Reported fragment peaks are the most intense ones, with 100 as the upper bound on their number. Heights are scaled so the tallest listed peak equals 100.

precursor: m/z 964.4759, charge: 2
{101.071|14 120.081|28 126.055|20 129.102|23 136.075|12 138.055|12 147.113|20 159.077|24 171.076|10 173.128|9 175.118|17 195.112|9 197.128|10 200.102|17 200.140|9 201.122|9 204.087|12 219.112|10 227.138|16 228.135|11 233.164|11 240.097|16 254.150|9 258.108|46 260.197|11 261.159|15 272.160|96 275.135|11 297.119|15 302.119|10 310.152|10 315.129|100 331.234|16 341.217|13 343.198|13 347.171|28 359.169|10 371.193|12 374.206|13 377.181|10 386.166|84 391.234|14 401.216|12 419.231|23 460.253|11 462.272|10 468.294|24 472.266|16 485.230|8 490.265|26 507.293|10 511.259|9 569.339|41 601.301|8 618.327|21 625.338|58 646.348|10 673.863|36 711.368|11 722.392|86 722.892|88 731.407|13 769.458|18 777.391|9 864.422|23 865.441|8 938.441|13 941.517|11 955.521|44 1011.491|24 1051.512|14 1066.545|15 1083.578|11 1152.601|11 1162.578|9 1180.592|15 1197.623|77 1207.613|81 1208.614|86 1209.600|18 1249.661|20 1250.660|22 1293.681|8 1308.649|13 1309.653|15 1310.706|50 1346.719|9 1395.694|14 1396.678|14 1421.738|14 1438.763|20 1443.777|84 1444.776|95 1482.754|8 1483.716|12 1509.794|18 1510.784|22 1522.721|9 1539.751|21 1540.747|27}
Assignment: STSIGSSTPVFSMSSPISR (probable, 90%)
Modified residues: none; Elemental formula: C81H134N22O30S; Calculated mass: 1926.9357 Da; Mass error: +0.8 ppm; Bonds covered: 9 of 18; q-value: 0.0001; Protein match: Adhesion G protein-coupled receptor F5 (Adgrf5, G5E8Q8); Residues: 1295-1313; Species: Mus musculus; Measured neutral mass: 1926.937 Da
Matched peaks:
120.081: immonium F
171.076: b2-18
175.118: y1
258.108: b3-18
371.193: b4-18
646.348: y6
777.391: y7
864.422: y8
1011.491: y9
1207.613: y11
1208.614: y11 13C
1308.649: y12
1309.653: y12 13C
1395.694: y13
1522.721: y15-17
1539.751: y15
1540.747: y15 13C
Likely co-fragmented peptide: SALFAQINQGESITHALK (2+), giving y1 147.113, b2 159.077, y2 260.197, b3 272.160, y3 331.234, b4 419.231, y4 468.294, b5 490.265, y5 569.339, b6 618.327, b7 731.407, y7 769.458, y9 955.521, y10 1083.578, y11 1197.623, y12 1310.706, y13 1438.763, y14 1509.794

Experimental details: Species sampled: Mus musculus. Sample conditions: genotype: wild type; material: lung; extract: integral membrane fraction (carbonate-extracted); time: adult. Digestion enzyme: trypsin.